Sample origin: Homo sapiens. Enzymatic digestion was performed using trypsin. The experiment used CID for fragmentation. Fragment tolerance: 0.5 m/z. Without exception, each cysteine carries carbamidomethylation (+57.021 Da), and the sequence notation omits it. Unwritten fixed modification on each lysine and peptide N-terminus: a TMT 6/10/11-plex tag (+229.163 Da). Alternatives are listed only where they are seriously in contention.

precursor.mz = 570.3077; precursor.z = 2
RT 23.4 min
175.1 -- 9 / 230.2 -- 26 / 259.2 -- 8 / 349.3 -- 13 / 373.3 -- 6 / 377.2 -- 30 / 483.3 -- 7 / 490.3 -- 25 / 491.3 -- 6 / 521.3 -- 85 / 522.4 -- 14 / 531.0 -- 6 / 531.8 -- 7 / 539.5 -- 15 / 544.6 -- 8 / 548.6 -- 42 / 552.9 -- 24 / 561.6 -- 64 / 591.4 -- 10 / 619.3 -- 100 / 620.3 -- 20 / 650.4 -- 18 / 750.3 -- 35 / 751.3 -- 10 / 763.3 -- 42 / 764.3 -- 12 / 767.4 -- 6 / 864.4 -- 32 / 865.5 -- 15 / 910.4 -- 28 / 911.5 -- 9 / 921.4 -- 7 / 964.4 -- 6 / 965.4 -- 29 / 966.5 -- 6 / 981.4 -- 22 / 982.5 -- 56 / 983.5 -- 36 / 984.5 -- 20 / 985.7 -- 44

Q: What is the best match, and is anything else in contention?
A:
#1 FLEMNTR (secure)

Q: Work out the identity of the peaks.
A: 619.3 = b3+, 521.3 = y4+, 561.6 = precursor-H2O++, 763.3 = y6+, 750.3 = b4+, 864.4 = b5+, 377.2 = b1+, 965.4 = b6+, 490.3 = b2+, 620.3 = b3+ M+1, 650.4 = y5+, 865.5 = b5+ M+1, 522.4 = y4+ M+1, 349.3 = a1+, 764.3 = y6+ M+1, 751.3 = b4+ M+1, 591.4 = a3+, 175.1 = y1+, 259.2 = y2-NH3+, 966.5 = b6+ M+1, 491.3 = b2+ M+1

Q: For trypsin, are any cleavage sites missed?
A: No missed cleavages.